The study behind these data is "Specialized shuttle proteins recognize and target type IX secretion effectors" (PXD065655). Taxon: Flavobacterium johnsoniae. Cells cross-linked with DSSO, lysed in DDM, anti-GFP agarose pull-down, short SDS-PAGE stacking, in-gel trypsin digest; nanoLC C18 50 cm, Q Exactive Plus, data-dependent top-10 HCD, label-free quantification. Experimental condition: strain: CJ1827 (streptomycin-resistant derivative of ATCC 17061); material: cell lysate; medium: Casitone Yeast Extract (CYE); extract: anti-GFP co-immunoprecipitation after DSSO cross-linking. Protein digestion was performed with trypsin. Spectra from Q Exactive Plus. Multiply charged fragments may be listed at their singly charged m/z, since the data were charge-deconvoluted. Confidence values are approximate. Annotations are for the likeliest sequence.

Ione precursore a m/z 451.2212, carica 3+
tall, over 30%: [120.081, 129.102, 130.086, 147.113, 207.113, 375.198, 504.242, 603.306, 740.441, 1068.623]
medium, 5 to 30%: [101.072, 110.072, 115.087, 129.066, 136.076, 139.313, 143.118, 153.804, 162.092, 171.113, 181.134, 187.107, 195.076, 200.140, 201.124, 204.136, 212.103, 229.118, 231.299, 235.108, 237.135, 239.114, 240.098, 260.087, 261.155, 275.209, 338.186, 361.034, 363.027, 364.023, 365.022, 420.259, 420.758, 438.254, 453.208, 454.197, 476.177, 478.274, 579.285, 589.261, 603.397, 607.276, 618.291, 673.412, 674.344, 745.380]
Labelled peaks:
120.08  Imm-F
129.10  y1-18
504.24  y5
603.31  y6
207.11  a2
147.11  y1
130.09  y1-17
375.20  y4
674.34  y7
143.12  int. GL-28
235.11  b2
261.16  y3
229.12  int. VE
260.09  int. SDG
745.38  y8
476.18  b5-18
171.11  int. GL
187.11  y2-17
589.26  b6-18
607.28  b6
204.14  y2
201.12  int. VE-28
Rank 1: SFSDGLAAVENGGK
Certainty: firm, 99%
Lower-ranked matches: none close
Mods: none
Error: +0.2 ppm
Intensity explained: 62%
Bond coverage: 9 of 13
Protein match: WG containing repeat-containing protein (SAMN05444388_101841, A0A1M5HFM2)
Taxon: Flavobacterium johnsoniae
Residues whose order the peaks leave open: S1-F2, S3-L6